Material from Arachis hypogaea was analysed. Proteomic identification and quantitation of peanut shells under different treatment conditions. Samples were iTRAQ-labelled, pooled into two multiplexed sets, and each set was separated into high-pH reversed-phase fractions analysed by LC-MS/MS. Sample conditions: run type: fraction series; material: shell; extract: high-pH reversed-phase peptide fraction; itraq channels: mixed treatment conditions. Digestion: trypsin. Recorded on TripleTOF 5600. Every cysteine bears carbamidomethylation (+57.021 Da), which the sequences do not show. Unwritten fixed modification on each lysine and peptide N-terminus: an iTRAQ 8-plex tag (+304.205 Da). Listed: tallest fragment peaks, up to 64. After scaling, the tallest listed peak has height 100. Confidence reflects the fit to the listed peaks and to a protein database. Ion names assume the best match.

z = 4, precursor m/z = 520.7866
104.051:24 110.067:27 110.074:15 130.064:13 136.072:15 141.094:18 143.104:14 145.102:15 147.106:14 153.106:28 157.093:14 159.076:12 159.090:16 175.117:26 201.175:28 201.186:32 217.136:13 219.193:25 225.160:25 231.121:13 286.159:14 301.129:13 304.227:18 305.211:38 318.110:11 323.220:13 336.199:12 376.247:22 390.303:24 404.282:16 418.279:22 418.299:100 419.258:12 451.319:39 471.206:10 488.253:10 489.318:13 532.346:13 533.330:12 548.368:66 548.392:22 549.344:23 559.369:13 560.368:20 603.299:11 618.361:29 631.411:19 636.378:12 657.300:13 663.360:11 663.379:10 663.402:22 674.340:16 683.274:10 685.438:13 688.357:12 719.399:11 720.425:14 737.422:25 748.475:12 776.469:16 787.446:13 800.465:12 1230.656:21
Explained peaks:
y1 +K 451.319
y2 +P 548.368
y3 +H 685.438
y4 +D 800.465
y8 1230.656
b1 +L 418.299
b2 +M 549.344
b3 +S 636.378
b4 +T 737.422
y9-H2O++ 663.360
b3-H2O 618.361
b4-H2O 719.399
a1 390.303
imm. M 104.051
imm. H 110.074
ID: LMSTIGEMIDHPK (0.99)
Modified residues: only the fixed ones
Elemental formula: C77[13C]14H154N22[15N]2O26S2
Theoretical neutral mass: 2079.1318 Da
Error: -7.0 ppm
Explained intensity: 34%
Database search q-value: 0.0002